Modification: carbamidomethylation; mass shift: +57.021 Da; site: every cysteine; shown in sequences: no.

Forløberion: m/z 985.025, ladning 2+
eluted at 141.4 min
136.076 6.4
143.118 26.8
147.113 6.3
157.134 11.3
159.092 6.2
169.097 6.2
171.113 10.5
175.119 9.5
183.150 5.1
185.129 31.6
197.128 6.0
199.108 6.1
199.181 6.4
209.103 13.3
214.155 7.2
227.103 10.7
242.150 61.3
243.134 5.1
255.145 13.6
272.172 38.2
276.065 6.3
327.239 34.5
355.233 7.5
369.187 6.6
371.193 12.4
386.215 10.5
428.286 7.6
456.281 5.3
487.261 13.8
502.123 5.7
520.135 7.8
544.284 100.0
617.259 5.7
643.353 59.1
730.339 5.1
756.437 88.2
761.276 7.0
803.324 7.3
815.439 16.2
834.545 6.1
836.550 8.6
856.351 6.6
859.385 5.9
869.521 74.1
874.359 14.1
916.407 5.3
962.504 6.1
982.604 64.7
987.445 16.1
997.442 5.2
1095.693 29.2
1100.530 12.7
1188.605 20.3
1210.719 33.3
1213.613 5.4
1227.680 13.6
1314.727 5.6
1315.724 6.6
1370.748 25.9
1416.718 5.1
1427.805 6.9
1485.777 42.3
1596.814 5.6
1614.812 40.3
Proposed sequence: IAGIEDCDLLLLVGTNPR
Posterior probability: 99%
Modified residues: only the fixed ones | Calculated mass: 1968.0350 Da | Neutral mass: 1968.035 Da | Residues the ladder does not order: I1-A2
Identified fragments: 544.284: y(5), 756.437: y(7), 869.521: y(8), 982.604: y(9), 242.150: b(3), 643.353: y(6), 1485.777: y(13), 1614.812: y(14), 272.172: y(2), 327.239: a(4), 1210.719: y(11), 185.129: b(2), 1095.693: y(10), 143.118: internal-GI-CO, 1370.748: y(12), 987.445: b(9), 874.359: b(8), 487.261: y(4), 255.145: y(2)-NH3, 1100.530: b(10), 371.193: internal-AGIE, 157.134: a(2), 386.215: y(3), 171.113: internal-GI, 175.119: y(1), 520.135: internal-EDCD, 355.233: b(4), 214.155: a(3), 369.187: y(3)-NH3, 856.351: b(8)-H2O, 276.065: internal-DC, 1596.814: y(14)-H2O, 1213.613: b(11), 243.134: internal-IE

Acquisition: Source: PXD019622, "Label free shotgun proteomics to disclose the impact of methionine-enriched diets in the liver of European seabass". In terms of species, the sample is from Dicentrarchus labrax. Sample conditions: material: liver; time: 85 days of feeding. Digestion enzyme: trypsin. Source instrument: Q Exactive.